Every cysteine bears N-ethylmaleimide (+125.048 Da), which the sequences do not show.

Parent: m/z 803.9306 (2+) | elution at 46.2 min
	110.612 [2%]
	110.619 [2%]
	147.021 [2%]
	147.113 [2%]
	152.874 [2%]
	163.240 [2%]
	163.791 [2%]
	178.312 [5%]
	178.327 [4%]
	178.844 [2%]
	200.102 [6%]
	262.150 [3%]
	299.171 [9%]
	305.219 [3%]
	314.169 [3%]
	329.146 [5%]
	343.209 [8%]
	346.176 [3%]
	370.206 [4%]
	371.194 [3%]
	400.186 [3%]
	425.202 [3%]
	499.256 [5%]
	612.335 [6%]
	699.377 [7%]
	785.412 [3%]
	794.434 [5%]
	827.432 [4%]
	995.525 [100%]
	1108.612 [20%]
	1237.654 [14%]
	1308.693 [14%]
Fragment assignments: y3 (343.209) | y7 (699.377) | y8 (827.432) | y10 (995.525) | y11 (1108.612) | y12 (1237.654) | y13 (1308.693) | b3 (299.171) | b4 (370.206) | b5 (499.256) | b6 (612.335) | int(AQ) (200.102) | int(AEL) (314.169) | int(QAE) (329.146)
Candidate sequences:
#1 VAQAELPAQGGLEPAR, 0.90
Modified residues: none
Mass error: -0.5 ppm
Observed mass: 1605.847 Da

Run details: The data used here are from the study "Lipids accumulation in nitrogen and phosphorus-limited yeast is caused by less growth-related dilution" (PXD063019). The study covers Yarrowia lipolytica and Rhodotorula toruloides. Recorded for this sample: strain: IFO0880; material: cells; method: label-free data-dependent acquisition, Orbitrap Fusion Lumos. Digestion protease: trypsin. The method of fragmentation was HCD.